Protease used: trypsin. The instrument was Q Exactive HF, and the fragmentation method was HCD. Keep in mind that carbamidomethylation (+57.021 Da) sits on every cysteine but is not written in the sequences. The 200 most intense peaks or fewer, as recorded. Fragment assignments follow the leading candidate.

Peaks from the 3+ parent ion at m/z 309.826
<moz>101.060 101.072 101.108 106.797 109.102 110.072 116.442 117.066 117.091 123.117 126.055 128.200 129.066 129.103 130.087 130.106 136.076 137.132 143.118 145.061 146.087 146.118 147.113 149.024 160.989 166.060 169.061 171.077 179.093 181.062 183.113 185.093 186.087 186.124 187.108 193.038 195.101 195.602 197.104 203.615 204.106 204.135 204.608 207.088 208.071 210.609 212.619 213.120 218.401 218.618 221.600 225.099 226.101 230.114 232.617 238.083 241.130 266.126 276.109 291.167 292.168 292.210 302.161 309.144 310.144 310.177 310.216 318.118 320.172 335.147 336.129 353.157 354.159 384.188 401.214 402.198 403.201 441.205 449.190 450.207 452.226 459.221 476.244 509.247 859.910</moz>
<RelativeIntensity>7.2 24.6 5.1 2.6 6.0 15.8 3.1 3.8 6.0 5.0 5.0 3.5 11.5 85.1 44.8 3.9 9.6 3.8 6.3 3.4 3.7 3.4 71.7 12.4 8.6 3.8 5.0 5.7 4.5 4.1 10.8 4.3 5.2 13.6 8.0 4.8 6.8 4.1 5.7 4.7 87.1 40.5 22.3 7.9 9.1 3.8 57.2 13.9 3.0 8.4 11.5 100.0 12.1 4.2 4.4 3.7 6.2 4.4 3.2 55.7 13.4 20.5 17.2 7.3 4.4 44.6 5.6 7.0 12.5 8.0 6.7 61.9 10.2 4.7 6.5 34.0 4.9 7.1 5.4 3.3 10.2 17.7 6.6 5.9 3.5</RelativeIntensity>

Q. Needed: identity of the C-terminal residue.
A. K, that is, lysine.

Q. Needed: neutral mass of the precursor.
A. 926.456 Da; that is (m/z − 1.00728) times 3.

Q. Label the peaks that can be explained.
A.
y1 +K: 147.11
y2 +G: 204.14
y3 +S: 291.17
y3²⁺: 146.09
y5 +GQ: 476.24
b2 +SH: 225.10
b3 +Q: 353.16
b4 +V: 452.23
b5 +G: 509.25
y1-H2O: 129.10
y1-NH3: 130.09
y2-H2O: 186.12
y2-NH3: 187.11
y4-H2O: 401.21
y4-NH3: 402.20
y5-NH3: 459.22
y5-NH3²⁺: 230.11
b2-H2O: 207.09
b3-H2O: 335.15
b3-NH3: 336.13
a2: 197.10
SG-CO internal: 117.07
SG internal: 145.06
GQ internal: 186.09
HQ internal: 266.13
imm(Q): 101.07
imm(K): 101.11
imm(H): 110.07
y1-H2O iso1: 130.11
b2 iso1: 226.10
y3 iso1: 292.17
b3 iso1: 354.16
y4-NH3 iso1: 403.20

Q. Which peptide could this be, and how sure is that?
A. SHQVGQSGK (99%)

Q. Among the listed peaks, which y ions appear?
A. y1, y2, y3 and y5.